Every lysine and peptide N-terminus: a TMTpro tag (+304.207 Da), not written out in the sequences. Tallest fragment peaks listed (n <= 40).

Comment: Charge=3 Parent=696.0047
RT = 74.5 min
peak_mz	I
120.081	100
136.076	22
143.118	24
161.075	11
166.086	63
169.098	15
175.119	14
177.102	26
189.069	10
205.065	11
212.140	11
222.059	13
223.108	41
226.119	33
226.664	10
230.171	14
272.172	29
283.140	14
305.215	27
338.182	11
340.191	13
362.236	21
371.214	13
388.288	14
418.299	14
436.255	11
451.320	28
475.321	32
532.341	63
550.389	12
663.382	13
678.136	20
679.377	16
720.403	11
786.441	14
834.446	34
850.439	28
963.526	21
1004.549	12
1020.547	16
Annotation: y1 166.086 | y2 223.108 | b1 362.236 | b2 475.321 | b3 532.341 | b4 679.377 | b6 850.439 | b7 963.526 | b8 1020.547 | b6-CH4SO 786.441 | GM-CO internal 161.075 | PA internal 169.098 | GM internal 189.069 | GM(ox) internal 205.065 | GPA internal 226.119 | GPAG internal 283.140 | immonium F 120.081 | tag ion 305.215
Proposed peptides:
1) GIGM(ox)GNIGPAGMGMEGIGF: 0.60
2) GIGMGNIGPAGMGM(ox)EGIGF: 0.20
3) GIGMGNIGPAGM(ox)GMEGIGF: 0.20
These differ only in where the modification sits.
Precursor neutral mass: 2084.992 Da

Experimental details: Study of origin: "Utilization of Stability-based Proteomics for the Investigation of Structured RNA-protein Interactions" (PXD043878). The sample derives from Homo sapiens. LNCaP nuclear lysates treated with RNA ligands; SPROX, TPP or triple helix pulldown; iFASP digestion, TMT 16-plex labelling, offline C18 cleanup; LC-MS/MS on Orbitrap Exploris 480. Protein digestion was performed with trypsin. Precursors were fragmented using HCD; instrument: Orbitrap Exploris 480.